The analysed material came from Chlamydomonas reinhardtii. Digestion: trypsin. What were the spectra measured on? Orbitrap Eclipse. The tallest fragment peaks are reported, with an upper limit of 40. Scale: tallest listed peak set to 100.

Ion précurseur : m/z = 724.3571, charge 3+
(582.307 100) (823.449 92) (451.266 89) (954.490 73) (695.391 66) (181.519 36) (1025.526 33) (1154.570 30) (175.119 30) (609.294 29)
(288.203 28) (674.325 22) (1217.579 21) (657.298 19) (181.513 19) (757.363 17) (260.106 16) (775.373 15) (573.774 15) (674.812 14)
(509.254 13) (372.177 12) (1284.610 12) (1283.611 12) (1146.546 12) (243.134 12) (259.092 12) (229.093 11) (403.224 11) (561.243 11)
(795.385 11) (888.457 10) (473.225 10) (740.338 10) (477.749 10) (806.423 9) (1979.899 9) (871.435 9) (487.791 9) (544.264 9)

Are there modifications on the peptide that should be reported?
No modifications to list.

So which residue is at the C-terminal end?
R (arginine).

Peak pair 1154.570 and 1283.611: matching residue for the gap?
Difference 129.041, in line with glutamate (E) (residue mass 129.043).

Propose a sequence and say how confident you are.
NNQGFITLEEAMQIMYLR
Match probability: 99%

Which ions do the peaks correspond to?
y1 (175.119), y2 (288.203), y3 (451.266), y4 (582.307), y5 (695.391), y6 (823.449), y7 (954.490), y7²⁺ (477.749), y8 (1025.526), y9 (1154.570), y10 (1283.611), b2 (229.093), b5 (561.243), b6 (674.325), b7 (775.373), b8 (888.457), b10 (1146.546), b11 (1217.579), y6-NH3 (806.423), b6-NH3 (657.298), b7-H2O (757.363), b8-NH3 (871.435), internal-LE (243.134), internal-EE (259.092), internal-MQ (260.106), internal-LEE (372.177), internal-TLEE (473.225), y10 isotope (1284.610)

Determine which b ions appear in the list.
b2, b5, b6, b7, b8, b10 and b11.